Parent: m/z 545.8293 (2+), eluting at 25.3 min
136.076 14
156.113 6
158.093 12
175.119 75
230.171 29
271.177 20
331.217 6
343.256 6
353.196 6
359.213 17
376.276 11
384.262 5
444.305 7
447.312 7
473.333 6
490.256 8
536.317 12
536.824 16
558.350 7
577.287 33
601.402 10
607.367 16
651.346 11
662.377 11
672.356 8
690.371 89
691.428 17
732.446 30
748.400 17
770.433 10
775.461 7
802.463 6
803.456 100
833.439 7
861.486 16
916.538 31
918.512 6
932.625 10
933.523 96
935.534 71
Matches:
1) [+229.1629]-EMSLLLR (99%)
Modified residues: a TMT 6/10/11-plex tag on the N-terminus; Intensity explained: 58%; Bond coverage: 6 of 6; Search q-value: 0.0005; From protein: ATP synthase subunit alpha, chloroplastic (atpA, P26526); Location: 273-279; Protein's organism: Chlamydomonas reinhardtii; Observed mass: 1089.644 Da
Peak labels: 158.093 (y1-NH3), 175.119 (y1), 230.171 (intact tag), 271.177 (y2-NH3), 331.217 (a1), 359.213 (b1), 384.262 (y3-NH3), 490.256 (b2), 536.824 (precursor-H2O++), 577.287 (b3), 601.402 (y5), 662.377 (a4), 672.356 (b4-H2O), 690.371 (b4), 732.446 (y6), 775.461 (a5), 803.456 (b5), 916.538 (b6)

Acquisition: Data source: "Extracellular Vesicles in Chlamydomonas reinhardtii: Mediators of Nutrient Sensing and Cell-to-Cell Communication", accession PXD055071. Species: Chlamydomonas reinhardtii. The peptides result from digestion with trypsin. The instrument in this experiment was Orbitrap Fusion; ions were fragmented by HCD.